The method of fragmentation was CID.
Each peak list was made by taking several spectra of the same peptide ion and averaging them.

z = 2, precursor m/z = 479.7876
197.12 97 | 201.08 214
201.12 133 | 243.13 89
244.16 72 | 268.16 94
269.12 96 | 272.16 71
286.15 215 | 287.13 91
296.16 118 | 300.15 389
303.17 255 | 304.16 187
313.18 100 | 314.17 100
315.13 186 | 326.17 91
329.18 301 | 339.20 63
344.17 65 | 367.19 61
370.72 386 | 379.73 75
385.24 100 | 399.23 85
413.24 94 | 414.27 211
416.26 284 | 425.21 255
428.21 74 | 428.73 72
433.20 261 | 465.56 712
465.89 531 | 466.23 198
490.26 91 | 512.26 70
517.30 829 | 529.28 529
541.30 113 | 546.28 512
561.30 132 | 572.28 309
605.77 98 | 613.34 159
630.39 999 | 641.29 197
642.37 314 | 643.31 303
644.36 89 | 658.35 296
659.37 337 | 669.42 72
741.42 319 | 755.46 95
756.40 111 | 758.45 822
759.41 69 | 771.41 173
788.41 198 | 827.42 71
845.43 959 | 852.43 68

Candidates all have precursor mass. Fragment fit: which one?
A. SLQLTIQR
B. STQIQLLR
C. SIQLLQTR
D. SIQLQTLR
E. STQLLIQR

It is A, SLQLTIQR.

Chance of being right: 99%
Peak assignments: 303.17 y2; 416.26 y3; 517.30 y4; 630.39 y5; 758.45 y6; 379.73 y6(2+); 201.12 b2; 329.18 b3; 286.15 y2-NH3; 399.23 y3-NH3; 741.42 y6-NH3; 370.72 y6-H2O(2+)